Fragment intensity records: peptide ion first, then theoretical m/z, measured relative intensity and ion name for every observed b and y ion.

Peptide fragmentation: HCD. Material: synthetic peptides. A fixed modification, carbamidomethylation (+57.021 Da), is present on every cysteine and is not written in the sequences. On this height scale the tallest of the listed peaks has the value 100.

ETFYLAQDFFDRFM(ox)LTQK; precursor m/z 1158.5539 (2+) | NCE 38
147.113 ... 24 <y1>
231.098 ... 48 <b2>
275.171 ... 21 <y2>
376.219 ... 35 <y3>
378.166 ... 100 <b3>
489.303 ... 7 <y4>
541.229 ... 30 <b4>
654.313 ... 7 <b5>
939.508 ... 5 <y7>
1201.603 ... 5 <y9>
1463.699 ... 5 <y11>
1662.794 ... 4 <y13>

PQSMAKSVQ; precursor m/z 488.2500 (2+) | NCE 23
147.076 ... 44 <y1>
226.119 ... 72 <b2>
246.145 ... 7 <y2>
313.151 ... 12 <b3>
333.177 ... 3 <y3>
365.681 ... 2 <b7(2+)>
415.215 ... 8 <b8(2+)>
439.724 ... 5 <y8(2+)>
444.191 ... 4 <b4>
461.272 ... 7 <y4>
515.228 ... 6 <b5>
532.309 ... 10 <y5>
643.323 ... 11 <b6>
663.349 ... 11 <y6>
730.355 ... 5 <b7>
750.381 ... 100 <y7>
829.424 ... 22 <b8>
878.440 ... 17 <y8>

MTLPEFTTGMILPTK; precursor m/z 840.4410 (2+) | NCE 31
147.113 ... 9 <y1>
233.095 ... 33 <b2>
248.160 ... 8 <y2>
345.213 ... 98 <y3>
346.180 ... 6 <b3>
443.232 ... 1 <b4>
458.297 ... 28 <y4>
571.381 ... 9 <y5>
572.275 ... 1 <b5>
667.855 ... 95 <y12(2+)>
702.422 ... 6 <y6>
724.397 ... 23 <y13(2+)>
759.443 ... 24 <y7>
860.491 ... 24 <y8>
961.539 ... 43 <y9>
1108.607 ... 57 <y10>
1237.650 ... 22 <y11>
1334.702 ... 100 <y12>
1447.786 ... 4 <y13>

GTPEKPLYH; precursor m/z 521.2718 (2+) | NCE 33
156.077 ... 55 <y1>
159.076 ... 12 <b2>
319.140 ... 14 <y2>
329.190 ... 2 <y5(2+)>
385.172 ... 1 <b4>
432.224 ... 2 <y3>
442.237 ... 100 <y7(2+)>
492.761 ... 2 <y8(2+)>
529.277 ... 41 <y4>
657.372 ... 22 <y5>
786.414 ... 13 <y6>
883.467 ... 27 <y7>
886.467 ... 2 <b8>

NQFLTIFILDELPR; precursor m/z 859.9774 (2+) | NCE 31
175.119 ... 15 <y1>
272.172 ... 10 <y2>
385.256 ... 11 <y3>
390.177 ... 60 <b3>
514.298 ... 37 <y4>
629.325 ... 8 <y5>
742.409 ... 31 <y6>
855.493 ... 40 <y7>
1002.562 ... 93 <y8>
1115.646 ... 41 <y9>
1216.694 ... 100 <y10>
1329.778 ... 34 <y11>
1476.846 ... 42 <y12>

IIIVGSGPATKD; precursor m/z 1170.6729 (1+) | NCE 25
227.175 ... 8 <b2>
340.259 ... 17 <b3>
363.187 ... 6 <y3>
439.328 ... 6 <b4>
531.277 ... 56 <y5>
588.299 ... 56 <y6>
640.403 ... 7 <b7>
675.331 ... 34 <y7>
732.352 ... 100 <y8>
808.493 ... 16 <b9>
831.421 ... 55 <y9>
909.540 ... 29 <b10>
944.505 ... 38 <y10>
1037.635 ... 23 <b11>

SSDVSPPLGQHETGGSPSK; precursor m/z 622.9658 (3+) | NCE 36
147.113 ... 27 <y1>
175.071 ... 49 <b2>
290.098 ... 100 <b3>
331.198 ... 36 <y3>
647.823 ... 42 <y13(2+)>
696.349 ... 25 <y14(2+)>
1084.502 ... 31 <y11>
1294.639 ... 32 <y13>

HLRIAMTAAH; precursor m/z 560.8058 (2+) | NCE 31
156.077 ... 100 <y1>
227.114 ... 14 <y2>
251.150 ... 2 <b2>
399.199 ... 2 <y4>
412.234 ... 4 <b7(2+)>
447.753 ... 11 <b8(2+)>
483.271 ... 6 <b9(2+)>
492.276 ... 3 <y9(2+)>
714.360 ... 2 <y7>
823.461 ... 3 <b7>
870.461 ... 3 <y8>
894.498 ... 10 <b8>
965.535 ... 43 <b9>
983.545 ... 3 <y9>

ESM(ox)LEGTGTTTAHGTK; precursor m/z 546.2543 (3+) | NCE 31
147.113 ... 21 <y1>
217.082 ... 10 <b2>
248.160 ... 9 <y2>
305.182 ... 26 <y3>
307.666 ... 7 <y6(2+)>
358.190 ... 18 <y7(2+)>
364.117 ... 15 <b3>
408.714 ... 11 <y8(2+)>
437.225 ... 38 <y9(2+)>
442.241 ... 25 <y4>
487.749 ... 25 <y10(2+)>
516.259 ... 100 <y11(2+)>
580.781 ... 57 <y12(2+)>
614.326 ... 43 <y6>
637.323 ... 50 <y13(2+)>
710.840 ... 14 <y14(2+)>
715.373 ... 51 <y7>
816.421 ... 14 <y8>
873.442 ... 31 <y9>
922.382 ... 12 <b9>
1031.512 ... 18 <y11>

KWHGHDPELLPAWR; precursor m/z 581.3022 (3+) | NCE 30
158.094 ... 1 <b2(2+)>
175.119 ... 6 <y1>
265.148 ... 18 <y4(2+)>
315.182 ... 2 <b2>
321.690 ... 2 <y5(2+)>
323.664 ... 2 <b5(2+)>
361.198 ... 3 <y2>
381.178 ... 14 <b6(2+)>
429.704 ... 2 <b7(2+)>
432.235 ... 5 <y3>
452.240 ... 4 <b3>
491.279 ... 14 <y8(2+)>
494.225 ... 26 <b8(2+)>
509.262 ... 1 <b4>
529.288 ... 100 <y4>
548.793 ... 1 <y9(2+)>
550.767 ... 36 <b9(2+)>
607.309 ... 14 <b10(2+)>
617.322 ... 2 <y10(2+)>
642.372 ... 22 <y5>
645.833 ... 3 <y11(2+)>
646.321 ... 5 <b5>
655.836 ... 1 <b11(2+)>
691.354 ... 1 <b12(2+)>
714.363 ... 10 <y12(2+)>
755.456 ... 21 <y6>
761.348 ... 22 <b6>
807.402 ... 5 <y13(2+)>
884.499 ... 6 <y7>
981.552 ... 20 <y8>
987.443 ... 5 <b8>
1096.579 ... 2 <y9>
1100.527 ... 6 <b9>
1213.611 ... 3 <b10>
1233.637 ... 1 <y10>
1290.659 ... 1 <y11>

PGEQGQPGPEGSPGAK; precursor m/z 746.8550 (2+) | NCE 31
147.113 ... 4 <y1>
155.081 ... 6 <b2>
218.150 ... 2 <y2>
275.171 ... 2 <y3>
284.124 ... 18 <b3>
372.224 ... 30 <y4>
412.183 ... 21 <b4>
448.727 ... 2 <y10(2+)>
459.256 ... 5 <y5>
469.204 ... 6 <b5>
516.278 ... 9 <y6>
597.263 ... 41 <b6>
605.297 ... 1 <y13(2+)>
694.315 ... 2 <b7>
742.373 ... 8 <y8>
751.337 ... 4 <b8>
799.394 ... 7 <y9>
896.447 ... 100 <y10>
977.432 ... 4 <b10>
1024.506 ... 1 <y11>
1081.527 ... 12 <y12>
1121.486 ... 6 <b12>
1209.586 ... 3 <y13>
1338.628 ... 1 <y14>
1395.650 ... 1 <y15>